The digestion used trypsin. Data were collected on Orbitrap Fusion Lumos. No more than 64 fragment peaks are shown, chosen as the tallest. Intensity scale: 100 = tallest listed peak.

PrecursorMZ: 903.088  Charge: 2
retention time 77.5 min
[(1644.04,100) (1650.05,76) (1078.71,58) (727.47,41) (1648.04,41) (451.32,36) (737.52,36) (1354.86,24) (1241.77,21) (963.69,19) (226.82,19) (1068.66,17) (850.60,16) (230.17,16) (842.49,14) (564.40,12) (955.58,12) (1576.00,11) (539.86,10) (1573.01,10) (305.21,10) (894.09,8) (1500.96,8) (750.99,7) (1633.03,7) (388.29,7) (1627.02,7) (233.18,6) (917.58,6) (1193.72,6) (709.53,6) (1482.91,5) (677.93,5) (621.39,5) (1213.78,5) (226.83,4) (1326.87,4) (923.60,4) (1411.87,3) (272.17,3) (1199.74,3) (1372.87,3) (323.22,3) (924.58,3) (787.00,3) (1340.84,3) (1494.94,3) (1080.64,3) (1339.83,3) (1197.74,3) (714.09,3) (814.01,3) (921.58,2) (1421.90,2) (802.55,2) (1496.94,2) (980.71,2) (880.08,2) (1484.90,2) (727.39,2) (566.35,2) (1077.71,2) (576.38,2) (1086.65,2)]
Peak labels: 305.21 is whole tag, 451.32 is y1, 539.86 is b4^2, 564.40 is y2, 621.39 is b5^2, 677.93 is b6^2, 709.53 is a1, 727.47 is y3, 737.52 is b1, 842.49 is y4, 850.60 is b2, 894.09 is prec-18^2, 955.58 is y5, 963.69 is b3, 1068.66 is y6, 1078.71 is b4, 1213.78 is a5, 1241.77 is b5, 1326.87 is a6, 1354.86 is b6
Possible identities:
#1 [TMTpro]-K[TMTpro]IIDYIK[TMTpro] [more likely than not]
#2 [TMTpro]-K[TMTpro]LLDYLK[TMTpro] [less likely]